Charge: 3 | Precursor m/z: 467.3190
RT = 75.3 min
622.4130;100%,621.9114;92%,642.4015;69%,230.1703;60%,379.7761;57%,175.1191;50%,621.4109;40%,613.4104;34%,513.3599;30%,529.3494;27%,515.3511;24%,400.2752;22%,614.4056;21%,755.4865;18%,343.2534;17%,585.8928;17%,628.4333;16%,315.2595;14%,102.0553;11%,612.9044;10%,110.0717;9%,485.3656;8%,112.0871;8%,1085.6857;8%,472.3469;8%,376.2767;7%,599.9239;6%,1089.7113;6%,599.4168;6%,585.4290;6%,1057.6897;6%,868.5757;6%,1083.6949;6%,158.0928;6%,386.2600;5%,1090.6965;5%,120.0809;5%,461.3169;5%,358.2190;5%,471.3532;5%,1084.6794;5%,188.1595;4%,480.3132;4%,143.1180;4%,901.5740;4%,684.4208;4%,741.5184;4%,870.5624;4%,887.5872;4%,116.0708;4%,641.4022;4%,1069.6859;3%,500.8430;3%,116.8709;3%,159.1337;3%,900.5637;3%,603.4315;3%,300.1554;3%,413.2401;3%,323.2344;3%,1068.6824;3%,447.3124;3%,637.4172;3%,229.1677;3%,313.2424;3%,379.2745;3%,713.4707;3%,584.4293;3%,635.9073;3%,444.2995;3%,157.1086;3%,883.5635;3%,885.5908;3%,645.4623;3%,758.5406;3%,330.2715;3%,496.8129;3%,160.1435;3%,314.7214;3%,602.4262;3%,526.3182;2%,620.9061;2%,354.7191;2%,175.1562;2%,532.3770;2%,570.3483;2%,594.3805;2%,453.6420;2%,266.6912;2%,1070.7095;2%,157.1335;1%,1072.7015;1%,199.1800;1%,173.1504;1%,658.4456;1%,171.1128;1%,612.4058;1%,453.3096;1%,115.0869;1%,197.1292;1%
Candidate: (tmt)-IGIEIIK(tmt)R [firm]
Theoretical neutral mass: 1398.9328 Da | Precursor mass error: +1.7 ppm | Explained intensity: 52% | Taxon: Mus musculus | Precursor neutral mass: 1398.935 Da | Order not fixed by the main ion series: none
Marked peaks: 175.12 is y1; 532.38 is y2; 266.69 is y2++; 645.46 is y3; 323.23 is y3++; 758.54 is y4; 379.78 is y4++; 887.59 is y5; 444.30 is y5++; 500.84 is y6++; 1057.69 is y7; 529.35 is y7++; 343.25 is b1; 400.28 is b2; 513.36 is b3; 642.40 is b4; 755.49 is b5; 868.58 is b6; 157.11 is y1-H2O; 158.09 is y1-NH3; 515.35 is y2-NH3; 628.43 is y3-NH3; 314.72 is y3-NH3++; 741.52 is y4-NH3; 870.56 is y5-NH3; 315.26 is a1; 485.37 is a3; 614.41 is a4; 461.32 is precursor-H2O+++; 143.12 is GI-CO internal; 171.11 is GI internal; 300.16 is GIE internal; 413.24 is GIEI internal; 584.43 is IIK(tmt) internal; 713.47 is EIIK(tmt) internal; 102.06 is Imm-E; 112.09 is Imm-R-NH3; 230.17 is whole tag

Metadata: The sample was taken from Mus musculus. Sample details: material: bone marrow myeloid progenitor cells (Lineage- Sca1- Kit+); genotypes mixed: control (Elp3 floxed) and Elp3-deficient (Elp3 floxed vav-iCre), 3 each. Proteins were proteolysed with trypsin. Spectrometer: Q Exactive.